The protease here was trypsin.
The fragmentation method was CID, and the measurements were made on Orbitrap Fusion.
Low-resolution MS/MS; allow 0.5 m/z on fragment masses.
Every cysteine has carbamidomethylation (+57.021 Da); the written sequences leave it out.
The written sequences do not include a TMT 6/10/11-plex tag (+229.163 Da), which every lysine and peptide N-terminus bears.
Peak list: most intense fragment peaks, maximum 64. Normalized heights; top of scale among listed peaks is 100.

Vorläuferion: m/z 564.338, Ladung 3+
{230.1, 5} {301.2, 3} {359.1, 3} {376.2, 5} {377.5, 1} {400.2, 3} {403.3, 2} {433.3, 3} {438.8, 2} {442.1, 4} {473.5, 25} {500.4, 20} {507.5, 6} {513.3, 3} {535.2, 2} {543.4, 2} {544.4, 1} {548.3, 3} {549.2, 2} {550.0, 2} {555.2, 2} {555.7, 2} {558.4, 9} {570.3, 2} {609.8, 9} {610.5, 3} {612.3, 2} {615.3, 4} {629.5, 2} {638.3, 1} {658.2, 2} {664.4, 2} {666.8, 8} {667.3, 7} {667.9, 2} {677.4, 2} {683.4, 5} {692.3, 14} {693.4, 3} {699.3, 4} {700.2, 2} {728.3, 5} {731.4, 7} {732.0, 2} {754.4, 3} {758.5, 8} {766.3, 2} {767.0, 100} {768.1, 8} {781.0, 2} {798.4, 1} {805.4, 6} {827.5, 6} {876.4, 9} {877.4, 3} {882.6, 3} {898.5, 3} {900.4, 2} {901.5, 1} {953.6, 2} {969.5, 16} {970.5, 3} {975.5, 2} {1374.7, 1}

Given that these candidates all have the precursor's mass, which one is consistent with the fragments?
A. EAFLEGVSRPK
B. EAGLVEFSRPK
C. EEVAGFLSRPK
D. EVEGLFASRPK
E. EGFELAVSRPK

It is E, EGFELAVSRPK.

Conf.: almost certain
Peak identities: 376.2 -> y(1); 473.5 -> y(2); 500.4 -> y(7)^2+; 666.8 -> y(10)^2+; 692.3 -> b(4); 805.4 -> b(5); 876.4 -> b(6); 975.5 -> b(7); 609.8 -> b(9)^2+; 699.3 -> y(4)-17; 558.4 -> precursor-18^3+; 693.4 -> b(4) isotope; 700.2 -> y(4)-17 isotope; 877.4 -> b(6) isotope